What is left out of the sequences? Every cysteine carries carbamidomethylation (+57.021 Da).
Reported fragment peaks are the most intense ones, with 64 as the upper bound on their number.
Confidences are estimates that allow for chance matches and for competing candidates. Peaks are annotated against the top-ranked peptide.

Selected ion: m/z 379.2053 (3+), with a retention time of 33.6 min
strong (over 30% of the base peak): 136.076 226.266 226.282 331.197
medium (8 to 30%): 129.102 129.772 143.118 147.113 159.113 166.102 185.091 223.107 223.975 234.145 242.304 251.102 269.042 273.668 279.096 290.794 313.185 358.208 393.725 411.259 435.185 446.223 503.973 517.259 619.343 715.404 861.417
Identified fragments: 129.10 -> y1-H2O+, 136.08 -> imm Y, 147.11 -> y1+, 166.10 -> y3++, 234.15 -> y2+, 313.19 -> y3-H2O+, 331.20 -> y3+, 446.22 -> y4+, 517.26 -> y5+, 619.34 -> b5+
Candidate: VKDYLADPSK (99%)
Modified residues: none
Calculated monoisotopic mass: 1134.5921 Da
Precursor mass error: +1.7 ppm
Matched intensity: 44%
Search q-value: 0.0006
Protein match: 60S acidic ribosomal protein P0 (CHLRE_12g520500v5, A8J5Z0)
Observed mass: 1134.594 Da

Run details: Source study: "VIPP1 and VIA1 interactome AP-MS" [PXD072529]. The study's record names Synechocystis sp. PCC 6803 and Chlamydomonas reinhardtii. Enzyme used for proteolysis: trypsin. MS2 fragmentation method: HCD.